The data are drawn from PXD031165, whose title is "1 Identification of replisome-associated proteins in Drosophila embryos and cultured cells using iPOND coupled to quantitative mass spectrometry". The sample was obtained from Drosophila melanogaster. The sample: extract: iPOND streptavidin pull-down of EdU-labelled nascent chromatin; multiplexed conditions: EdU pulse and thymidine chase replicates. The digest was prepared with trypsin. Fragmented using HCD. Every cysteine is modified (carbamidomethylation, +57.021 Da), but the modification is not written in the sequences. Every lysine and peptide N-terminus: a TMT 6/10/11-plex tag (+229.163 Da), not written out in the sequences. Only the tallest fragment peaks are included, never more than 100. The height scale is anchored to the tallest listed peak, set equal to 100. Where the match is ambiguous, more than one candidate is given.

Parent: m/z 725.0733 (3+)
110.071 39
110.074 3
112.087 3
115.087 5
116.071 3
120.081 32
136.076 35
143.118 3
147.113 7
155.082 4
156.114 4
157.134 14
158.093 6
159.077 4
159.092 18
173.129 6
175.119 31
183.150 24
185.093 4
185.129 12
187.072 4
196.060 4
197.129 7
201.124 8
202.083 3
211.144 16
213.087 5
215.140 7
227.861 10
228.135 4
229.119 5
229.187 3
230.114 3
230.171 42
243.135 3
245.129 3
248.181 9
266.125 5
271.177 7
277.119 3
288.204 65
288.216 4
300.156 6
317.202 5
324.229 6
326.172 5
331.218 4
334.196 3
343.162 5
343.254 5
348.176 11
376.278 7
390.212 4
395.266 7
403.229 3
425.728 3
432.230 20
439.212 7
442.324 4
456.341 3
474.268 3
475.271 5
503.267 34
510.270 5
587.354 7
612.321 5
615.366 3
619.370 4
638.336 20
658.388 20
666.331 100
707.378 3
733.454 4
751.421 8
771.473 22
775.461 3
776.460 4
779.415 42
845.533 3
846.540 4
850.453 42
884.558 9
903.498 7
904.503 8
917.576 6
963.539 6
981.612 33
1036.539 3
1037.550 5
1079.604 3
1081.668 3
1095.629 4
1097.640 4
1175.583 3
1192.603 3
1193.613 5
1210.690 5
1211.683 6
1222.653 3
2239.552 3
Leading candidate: SDAYIAINDPLLAIADLR
Match probability: 0.99
Precursor error: -0.6 ppm
Matched intensity: 69%
Backbone bonds with an ion: 16 of 17
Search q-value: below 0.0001
Protein: LD25575p (P58IPK, Q9VHA8)
Position in protein: 198-215
Taxon: Drosophila melanogaster
Neutral mass: 2172.198 Da
Fragment annotation:
- 112.09: immonium R-NH3
- 136.08: immonium Y
- 157.13: internal IA-CO
- 158.09: y1-NH3
- 159.08: internal DA-CO
- 175.12: y1
- 183.15: internal PL-CO
- 185.09: internal DP-CO
- 185.13: internal IA
- 187.07: internal DA
- 201.12: internal DL-CO
- 211.14: internal PL
- 213.09: internal DP
- 228.14: internal IN
- 229.12: internal DL
- 230.17: cleaved tag
- 271.18: y2-NH3
- 288.20: y2
- 300.16: internal IAD
- 317.20: b1
- 324.23: internal PLL
- 326.17: internal DPL
- 343.16: internal IND
- 395.27: internal PLLA
- 403.23: y3
- 432.23: b2
- 474.27: y4
- 475.27: a3
- 503.27: b3
- 587.35: y5
- 638.34: a4
- 658.39: y6
- 666.33: b4
- 751.42: a5
- 771.47: y7
- 779.42: b5
- 850.45: b6
- 884.56: y8
- 963.54: b7
- 981.61: y9
- 1079.60: y10-NH3
- 1175.58: b9-NH3
- 1192.60: b9
- 1210.69: y11
- 1211.68: y11 isotope